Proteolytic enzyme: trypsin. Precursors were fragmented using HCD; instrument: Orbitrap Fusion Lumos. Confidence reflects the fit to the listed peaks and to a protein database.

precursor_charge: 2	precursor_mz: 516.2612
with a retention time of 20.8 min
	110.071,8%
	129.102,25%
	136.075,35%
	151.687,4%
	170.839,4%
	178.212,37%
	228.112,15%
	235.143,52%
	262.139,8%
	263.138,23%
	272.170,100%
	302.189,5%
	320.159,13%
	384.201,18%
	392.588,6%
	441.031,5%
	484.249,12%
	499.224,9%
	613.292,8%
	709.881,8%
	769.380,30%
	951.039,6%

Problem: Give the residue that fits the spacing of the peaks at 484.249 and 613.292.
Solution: A gap of 129.043 fits glutamate (E), residue mass 129.043.

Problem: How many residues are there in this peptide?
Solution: Residues: 9.

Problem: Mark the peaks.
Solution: [(272.17, "y2+"), (235.14, "a2+"), (136.08, "Imm-Y"), (769.38, "y7+"), (263.14, "b2+"), (320.16, "b3+"), (484.25, "y4+"), (613.29, "y5+")]

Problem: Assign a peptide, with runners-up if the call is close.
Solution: YVGVEPDPR [firm, 99%]

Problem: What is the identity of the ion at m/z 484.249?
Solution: m/z: 484.249 | Ion: y4+ | Description: the last 4 residues (PDPR), charge 1+